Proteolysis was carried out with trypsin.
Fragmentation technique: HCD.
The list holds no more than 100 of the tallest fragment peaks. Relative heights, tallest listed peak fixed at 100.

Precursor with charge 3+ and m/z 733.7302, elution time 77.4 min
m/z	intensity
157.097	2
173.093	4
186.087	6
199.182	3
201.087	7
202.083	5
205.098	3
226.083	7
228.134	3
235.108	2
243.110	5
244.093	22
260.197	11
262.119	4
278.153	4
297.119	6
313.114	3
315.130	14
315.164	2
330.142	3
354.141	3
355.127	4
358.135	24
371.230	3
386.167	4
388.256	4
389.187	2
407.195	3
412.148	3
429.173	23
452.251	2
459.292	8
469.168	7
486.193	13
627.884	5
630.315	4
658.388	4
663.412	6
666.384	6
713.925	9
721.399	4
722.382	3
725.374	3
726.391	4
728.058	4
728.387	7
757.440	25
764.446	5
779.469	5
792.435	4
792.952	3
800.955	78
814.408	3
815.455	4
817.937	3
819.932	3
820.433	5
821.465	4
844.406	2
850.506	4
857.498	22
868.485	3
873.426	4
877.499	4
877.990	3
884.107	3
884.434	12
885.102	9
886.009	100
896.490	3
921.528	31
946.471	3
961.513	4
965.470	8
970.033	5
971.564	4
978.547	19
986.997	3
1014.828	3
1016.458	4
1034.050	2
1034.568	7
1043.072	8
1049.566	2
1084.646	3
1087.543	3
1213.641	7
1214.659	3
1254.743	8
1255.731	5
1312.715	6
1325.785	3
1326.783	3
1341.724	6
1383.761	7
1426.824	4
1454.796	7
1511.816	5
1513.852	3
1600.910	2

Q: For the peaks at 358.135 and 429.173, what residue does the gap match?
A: The gap equals 71.038 and corresponds to alanine (A), which has a residue mass of 71.037.

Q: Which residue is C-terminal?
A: It is lysine (K).

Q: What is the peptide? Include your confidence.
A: [Carbamyl]-AENAGLSSTAGLLREQVAQLK
Reliability: 99%

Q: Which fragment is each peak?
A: y17(2+) 886.01, y15(2+) 800.96, y18(2+) 921.53, y14(2+) 757.44, b3 358.14, b4 429.17, y16(2+) 857.50, b2 244.09, y19(2+) 978.55, int(ENA) 315.13, b5 486.19, y2 260.20, y13(2+) 713.93, y4 459.29, y20(2+) 1043.07, y11 1254.74, y20-17(2+) 1034.57, parent-17(3+) 13C 728.39, b5-17 469.17, b2-18 226.08, int(NA) 186.09, int(ENA-18) 297.12, y11(2+) 627.88, y19-17(2+) 970.03, int(NAG) 243.11, y7 815.46, y15-17(2+) 792.44, int(TA) 173.09, y13 1426.82, parent-17(3+) 728.06, y17-17(2+) 877.50, y3 388.26, y8 971.56, y3-17 371.23, y12 13C 1326.78, b4-17 412.15, y12 1325.79, y9 1084.65, a3 330.14, int(QV) 228.13, y14 1513.85, y20-18(2+) 1034.05, y15 1600.91

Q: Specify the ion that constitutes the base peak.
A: m/z 886.009 is due to y17(2+), that is, the last 17 residues (GLSSTAGLLREQVAQLK), charge 2+.